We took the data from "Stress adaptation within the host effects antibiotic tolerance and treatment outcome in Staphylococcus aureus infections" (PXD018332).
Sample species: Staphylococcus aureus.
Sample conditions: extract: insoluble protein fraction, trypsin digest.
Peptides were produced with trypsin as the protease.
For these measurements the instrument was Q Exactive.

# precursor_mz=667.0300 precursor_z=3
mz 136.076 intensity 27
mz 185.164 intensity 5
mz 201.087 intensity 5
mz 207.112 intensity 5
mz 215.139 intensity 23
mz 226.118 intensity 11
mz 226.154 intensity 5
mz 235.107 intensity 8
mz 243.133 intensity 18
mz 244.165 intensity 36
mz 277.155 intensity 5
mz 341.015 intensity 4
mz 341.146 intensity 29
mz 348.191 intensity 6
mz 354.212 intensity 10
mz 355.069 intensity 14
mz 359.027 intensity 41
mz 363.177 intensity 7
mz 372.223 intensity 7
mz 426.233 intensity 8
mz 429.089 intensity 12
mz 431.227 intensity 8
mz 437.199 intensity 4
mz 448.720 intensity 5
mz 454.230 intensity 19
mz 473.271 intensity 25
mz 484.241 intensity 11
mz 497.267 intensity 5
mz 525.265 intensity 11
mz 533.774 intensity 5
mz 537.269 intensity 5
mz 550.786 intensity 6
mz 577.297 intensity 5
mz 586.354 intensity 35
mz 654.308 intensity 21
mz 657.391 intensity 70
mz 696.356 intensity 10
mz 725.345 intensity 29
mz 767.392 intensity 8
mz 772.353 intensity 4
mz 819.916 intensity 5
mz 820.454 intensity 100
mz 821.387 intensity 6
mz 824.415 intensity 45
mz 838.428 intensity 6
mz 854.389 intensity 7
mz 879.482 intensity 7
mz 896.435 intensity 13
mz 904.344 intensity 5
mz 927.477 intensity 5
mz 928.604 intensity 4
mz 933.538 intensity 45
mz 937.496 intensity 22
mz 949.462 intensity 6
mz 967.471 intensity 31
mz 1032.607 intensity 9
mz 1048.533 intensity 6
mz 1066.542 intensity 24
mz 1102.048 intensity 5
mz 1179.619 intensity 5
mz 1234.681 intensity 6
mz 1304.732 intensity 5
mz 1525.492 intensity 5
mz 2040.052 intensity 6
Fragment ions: immonium Y at 136.076 | int. AE at 201.087 | int. YA-CO at 207.112 | a2+ at 215.139 | int. PQ at 226.118 | y2-H2O+ at 226.154 | int. YA at 235.107 | b2+ at 243.133 | y2+ at 244.165 | int. LY at 277.155 | int. PQD at 341.146 | int. LYA at 348.191 | y3-H2O+ at 354.212 | y3+ at 372.223 | int. PQDI at 454.230 | y4+ at 473.271 | int. PQDIA at 525.265 | y5+ at 586.354 | int. PQDIAE at 654.308 | y6+ at 657.391 | b6+ at 696.356 | b7+ at 767.392 | y7+ at 820.454 | b8+ at 896.435 | y8+ at 933.538 | b9-H2O+ at 949.462 | b9+ at 967.471 | y9+ at 1032.607 | b10-H2O+ at 1048.533 | b10+ at 1066.542 | b11+ at 1179.619
Peptide: LEPQDIAEAVLYALTQPK
Estimated confidence: very strong, 99%
Modified residues: none
Elemental formula: C91H147N21O29
Theoretical neutral mass: 1998.0674 Da
Mass error: +0.4 ppm
Intensity explained: 67%
Bonds covered: 12 of 17
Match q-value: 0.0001
Observed mass: 1998.068 Da